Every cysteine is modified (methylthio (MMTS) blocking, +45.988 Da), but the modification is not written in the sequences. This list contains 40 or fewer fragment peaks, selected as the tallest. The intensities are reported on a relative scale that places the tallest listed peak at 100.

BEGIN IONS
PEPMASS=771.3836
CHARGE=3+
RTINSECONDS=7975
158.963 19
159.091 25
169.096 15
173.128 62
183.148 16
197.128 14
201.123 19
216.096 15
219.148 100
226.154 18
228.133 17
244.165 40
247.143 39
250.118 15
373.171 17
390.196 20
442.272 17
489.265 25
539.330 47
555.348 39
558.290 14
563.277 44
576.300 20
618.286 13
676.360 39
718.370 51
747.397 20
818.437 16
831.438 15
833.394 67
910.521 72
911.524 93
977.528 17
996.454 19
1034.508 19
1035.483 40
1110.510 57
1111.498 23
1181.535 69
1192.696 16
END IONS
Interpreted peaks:
  219.148 a2
  247.143 b2
  373.171 y3-17
  390.196 y3
  489.265 y4
  558.290 b5-18
  576.300 b5
  718.370 y6
  833.394 y7
  996.454 y8
  1110.510 y9
  1181.535 y10
Top candidate: VFESLINSQLANYDTQVQDK [0.90]
Modifications: none; Molecular formula: C101H158N26O36; Intensity explained: 38%; Bonds covered: 9 of 19; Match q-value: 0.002; Stretches of unproven order: V1-F2, E3-L5, I6-L10, T15-Q16, Q18-K20

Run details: Derived from Saccharomyces cerevisiae. Recorded for this sample: material: whole cell lysate, affinity pulldown eluate; medium: YPD; time: mid-exponential phase. The peptides come from proteins digested with trypsin. These spectra were measured on Q Exactive.